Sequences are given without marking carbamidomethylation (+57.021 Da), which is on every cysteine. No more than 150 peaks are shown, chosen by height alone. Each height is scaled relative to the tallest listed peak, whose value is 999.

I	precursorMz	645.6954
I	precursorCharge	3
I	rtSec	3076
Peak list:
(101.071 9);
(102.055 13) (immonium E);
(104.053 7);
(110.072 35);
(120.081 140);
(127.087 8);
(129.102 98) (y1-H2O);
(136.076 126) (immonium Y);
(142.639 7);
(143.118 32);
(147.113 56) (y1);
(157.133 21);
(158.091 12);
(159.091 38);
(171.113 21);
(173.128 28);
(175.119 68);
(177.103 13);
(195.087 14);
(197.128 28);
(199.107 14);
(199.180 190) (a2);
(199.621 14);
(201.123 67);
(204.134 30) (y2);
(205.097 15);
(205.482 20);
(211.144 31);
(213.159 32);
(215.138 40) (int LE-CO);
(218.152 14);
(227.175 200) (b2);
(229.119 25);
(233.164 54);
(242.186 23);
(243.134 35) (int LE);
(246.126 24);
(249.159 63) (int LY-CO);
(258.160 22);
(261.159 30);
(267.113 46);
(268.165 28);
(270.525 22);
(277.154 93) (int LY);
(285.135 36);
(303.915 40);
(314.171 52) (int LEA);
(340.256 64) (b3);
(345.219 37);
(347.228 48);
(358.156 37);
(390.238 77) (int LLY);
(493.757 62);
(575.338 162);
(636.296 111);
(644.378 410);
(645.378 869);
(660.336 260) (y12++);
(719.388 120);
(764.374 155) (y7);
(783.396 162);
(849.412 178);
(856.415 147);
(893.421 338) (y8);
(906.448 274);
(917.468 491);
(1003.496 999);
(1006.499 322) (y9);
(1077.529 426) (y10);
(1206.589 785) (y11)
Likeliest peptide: LLLLYLEAIEKTDSEGK
Estimated probability: 99%
PTMs: none | Theoretical neutral mass: 1934.0612 Da | Error: +1.6 ppm | Matched intensity: 40% | Bonds covered: 10 of 16 | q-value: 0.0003 | Measured neutral mass: 1934.064 Da | Order not shown by the fragments: L4-Y5, K11-E15

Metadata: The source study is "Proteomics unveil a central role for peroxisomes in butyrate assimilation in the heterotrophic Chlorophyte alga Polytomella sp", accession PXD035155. The sample analysed here came from Polytomella sp. SAG 198.80. Protein cleavage by trypsin. Instrument for these spectra: Q Exactive HF.